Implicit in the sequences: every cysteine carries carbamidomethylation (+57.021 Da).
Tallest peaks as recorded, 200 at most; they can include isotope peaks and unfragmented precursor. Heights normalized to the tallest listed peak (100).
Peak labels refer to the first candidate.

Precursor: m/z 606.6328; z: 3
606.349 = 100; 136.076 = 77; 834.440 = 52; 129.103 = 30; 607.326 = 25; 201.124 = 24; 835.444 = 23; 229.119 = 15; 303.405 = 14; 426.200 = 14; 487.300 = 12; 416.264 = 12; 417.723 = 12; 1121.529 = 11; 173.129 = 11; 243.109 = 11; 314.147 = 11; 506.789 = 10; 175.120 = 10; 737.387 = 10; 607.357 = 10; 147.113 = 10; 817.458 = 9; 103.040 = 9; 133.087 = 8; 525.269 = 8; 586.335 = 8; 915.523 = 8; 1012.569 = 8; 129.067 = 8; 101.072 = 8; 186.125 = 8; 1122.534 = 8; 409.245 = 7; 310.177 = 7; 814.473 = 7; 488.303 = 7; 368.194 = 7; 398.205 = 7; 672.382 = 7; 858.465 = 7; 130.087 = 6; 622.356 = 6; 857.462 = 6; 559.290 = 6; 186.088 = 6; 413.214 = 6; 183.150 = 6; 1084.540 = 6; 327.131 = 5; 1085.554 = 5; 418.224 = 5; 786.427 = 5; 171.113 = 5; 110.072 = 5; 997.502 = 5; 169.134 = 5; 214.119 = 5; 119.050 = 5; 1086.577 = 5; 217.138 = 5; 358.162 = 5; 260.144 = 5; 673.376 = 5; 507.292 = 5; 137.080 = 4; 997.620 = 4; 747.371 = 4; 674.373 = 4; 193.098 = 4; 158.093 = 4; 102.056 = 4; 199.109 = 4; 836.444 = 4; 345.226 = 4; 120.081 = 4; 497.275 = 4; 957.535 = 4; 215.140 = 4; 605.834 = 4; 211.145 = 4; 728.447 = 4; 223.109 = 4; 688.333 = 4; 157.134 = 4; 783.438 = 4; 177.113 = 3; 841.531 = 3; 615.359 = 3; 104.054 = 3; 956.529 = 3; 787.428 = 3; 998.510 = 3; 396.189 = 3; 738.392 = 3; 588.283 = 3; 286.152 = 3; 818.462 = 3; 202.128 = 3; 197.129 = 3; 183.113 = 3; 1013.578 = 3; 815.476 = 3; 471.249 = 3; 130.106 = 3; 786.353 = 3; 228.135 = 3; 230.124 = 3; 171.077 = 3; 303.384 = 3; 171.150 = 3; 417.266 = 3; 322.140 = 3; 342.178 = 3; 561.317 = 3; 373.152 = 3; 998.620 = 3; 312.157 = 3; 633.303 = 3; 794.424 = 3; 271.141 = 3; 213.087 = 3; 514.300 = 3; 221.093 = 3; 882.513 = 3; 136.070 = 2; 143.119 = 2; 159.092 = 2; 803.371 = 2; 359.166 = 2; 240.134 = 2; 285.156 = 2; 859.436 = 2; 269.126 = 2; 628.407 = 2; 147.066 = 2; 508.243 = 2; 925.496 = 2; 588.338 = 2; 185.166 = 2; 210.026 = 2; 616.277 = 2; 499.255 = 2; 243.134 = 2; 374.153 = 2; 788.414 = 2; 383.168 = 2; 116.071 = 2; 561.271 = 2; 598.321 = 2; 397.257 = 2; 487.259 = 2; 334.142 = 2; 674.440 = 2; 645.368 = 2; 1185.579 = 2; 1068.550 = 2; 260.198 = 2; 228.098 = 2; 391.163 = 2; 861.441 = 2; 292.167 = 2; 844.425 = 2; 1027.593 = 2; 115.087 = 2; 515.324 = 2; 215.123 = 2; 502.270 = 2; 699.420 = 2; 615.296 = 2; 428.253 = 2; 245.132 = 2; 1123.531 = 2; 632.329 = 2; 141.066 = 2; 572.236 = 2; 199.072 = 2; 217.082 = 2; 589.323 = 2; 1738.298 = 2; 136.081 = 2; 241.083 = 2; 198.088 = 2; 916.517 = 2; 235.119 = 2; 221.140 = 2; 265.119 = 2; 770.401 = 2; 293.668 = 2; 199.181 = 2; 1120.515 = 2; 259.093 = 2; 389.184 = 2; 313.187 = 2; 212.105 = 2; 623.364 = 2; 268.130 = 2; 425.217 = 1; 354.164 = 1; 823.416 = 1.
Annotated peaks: 147.113 y1 | 310.177 y2 | 409.245 y3 | 622.356 y5 | 737.387 y6 | 834.440 y7 | 417.723 y7++ | 997.502 y8 | 499.255 y8++ | 1084.540 y9 | 1185.579 y10 | 129.067 b2 | 243.109 b3 | 314.147 b4 | 413.214 b5 | 633.303 b7 | 129.103 y1-H2O | 130.087 y1-NH3 | 292.167 y2-H2O | 396.189 b5-NH3 | 615.296 b7-H2O | 616.277 b7-NH3 | 803.371 b9-H2O | 101.072 a2 | 286.152 a4 | 228.135 internal AVG | 285.156 internal NAV | 313.187 internal NVV | 322.140 internal GYT | 327.131 internal PDN | 342.178 internal NAVG | 426.200 internal PDNV | 525.269 internal PDNVV | 688.333 internal PDNVVY | 136.076 imm(Y) | 130.106 y1-H2O M+1 | 137.080 imm(Y) M+1 | 418.224 y7++ M+1 | 623.364 y5 M+1 | 738.392 y6 M+1 | 835.444 y7 M+1 | 836.444 y7 M+2 | 998.510 y8 M+1
Best match: GANAVGYTSYPDNVVYK
How sure: very high, 99%
Modified residues: none
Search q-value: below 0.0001

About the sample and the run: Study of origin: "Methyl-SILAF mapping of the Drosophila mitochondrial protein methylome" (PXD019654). The sample originates from Drosophila melanogaster. Protease used: trypsin. Fragmentation = HCD.